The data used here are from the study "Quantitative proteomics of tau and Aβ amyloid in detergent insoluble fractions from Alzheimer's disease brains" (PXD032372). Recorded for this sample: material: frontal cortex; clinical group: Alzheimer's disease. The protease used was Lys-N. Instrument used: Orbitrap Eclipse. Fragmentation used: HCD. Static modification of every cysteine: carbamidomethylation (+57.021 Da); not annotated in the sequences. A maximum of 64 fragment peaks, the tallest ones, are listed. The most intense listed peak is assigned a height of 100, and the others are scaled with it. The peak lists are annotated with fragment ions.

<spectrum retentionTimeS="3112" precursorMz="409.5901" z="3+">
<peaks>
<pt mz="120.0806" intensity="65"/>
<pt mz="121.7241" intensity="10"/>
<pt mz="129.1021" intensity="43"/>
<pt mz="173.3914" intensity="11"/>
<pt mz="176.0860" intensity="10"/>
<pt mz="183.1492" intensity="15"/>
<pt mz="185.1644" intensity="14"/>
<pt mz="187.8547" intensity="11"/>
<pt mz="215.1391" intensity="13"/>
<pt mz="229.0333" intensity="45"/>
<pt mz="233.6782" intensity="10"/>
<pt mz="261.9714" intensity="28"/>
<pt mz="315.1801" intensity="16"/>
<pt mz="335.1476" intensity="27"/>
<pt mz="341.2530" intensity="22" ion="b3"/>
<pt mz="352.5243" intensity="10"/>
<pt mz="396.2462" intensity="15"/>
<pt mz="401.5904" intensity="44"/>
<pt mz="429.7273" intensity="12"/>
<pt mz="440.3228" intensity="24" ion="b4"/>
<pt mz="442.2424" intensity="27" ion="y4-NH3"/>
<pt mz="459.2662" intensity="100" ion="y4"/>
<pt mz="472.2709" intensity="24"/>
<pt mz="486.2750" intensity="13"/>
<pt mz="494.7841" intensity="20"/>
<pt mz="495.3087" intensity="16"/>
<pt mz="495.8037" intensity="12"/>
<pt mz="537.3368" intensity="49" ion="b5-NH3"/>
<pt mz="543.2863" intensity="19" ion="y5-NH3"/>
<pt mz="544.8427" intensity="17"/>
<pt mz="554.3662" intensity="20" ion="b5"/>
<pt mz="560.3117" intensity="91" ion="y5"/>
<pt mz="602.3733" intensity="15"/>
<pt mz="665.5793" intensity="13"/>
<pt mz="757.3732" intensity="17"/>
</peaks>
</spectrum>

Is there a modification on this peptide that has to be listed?
Negative.

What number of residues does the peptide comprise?
11 residues long.

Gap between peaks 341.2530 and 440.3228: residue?
The difference is 99.0698, which corresponds to valine (V), residue mass 99.0684.

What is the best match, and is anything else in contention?
KIVVNLTGRLN
P(correct): 99%

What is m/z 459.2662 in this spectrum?
Peak m/z 459.2662 -> y4: the last 4 residues (GRLN), charge 1+.

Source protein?
Small ribosomal subunit protein uS8 (RPS15A, P62244), residues 60 to 70.

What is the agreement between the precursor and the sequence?
The m/z calculates to 409.5908, so the error is -1.8 ppm.